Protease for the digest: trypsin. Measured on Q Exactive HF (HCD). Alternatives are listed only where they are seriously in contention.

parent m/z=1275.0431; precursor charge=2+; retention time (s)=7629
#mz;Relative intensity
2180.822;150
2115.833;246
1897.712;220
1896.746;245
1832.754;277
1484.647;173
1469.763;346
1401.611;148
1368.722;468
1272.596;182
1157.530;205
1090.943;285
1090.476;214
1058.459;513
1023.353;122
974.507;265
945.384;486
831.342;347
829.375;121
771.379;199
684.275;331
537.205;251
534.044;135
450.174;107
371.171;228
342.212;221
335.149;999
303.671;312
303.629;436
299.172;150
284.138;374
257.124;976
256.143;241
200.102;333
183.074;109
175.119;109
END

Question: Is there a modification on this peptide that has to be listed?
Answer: Yes. Modification entry: carbamidomethylation on C8, oxidation on M10 and carbamidomethylation on C20.

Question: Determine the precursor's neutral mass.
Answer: That works out to 2548.072 Da: (m/z − 1.00728) × 2.

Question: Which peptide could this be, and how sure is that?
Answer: AQGLPWSC(+57.02)TM(+15.99)EDVLNFFSDC(+57.02)R
Chance of being right: 0.99

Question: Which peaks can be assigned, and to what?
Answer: 175.119 [y1]; 183.074 [b2-NH3]; 200.102 [b2]; 256.143 [int(PW-CO)]; 257.124 [b3]; 284.138 [int(PW)]; 299.172 [int(QGL)]; 335.149 [y2]; 371.171 [int(PWS)]; 450.174 [y3]; 537.205 [y4]; 684.275 [y5]; 831.342 [y6]; 945.384 [y7]; 1058.459 [y8]; 1157.530 [y9]; 1401.611 [y11]; 1484.647 [y12-CH4SO]; 1832.754 [y15-CH4SO]; 1896.746 [y15]

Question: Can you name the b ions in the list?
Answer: b2 and b3.

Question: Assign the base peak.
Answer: m/z 335.149 is assigned as y2, that is, the last 2 residues (CR), charge 1+.

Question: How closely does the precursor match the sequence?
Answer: The error is -4.1 ppm relative to the theoretical m/z of 1275.0483.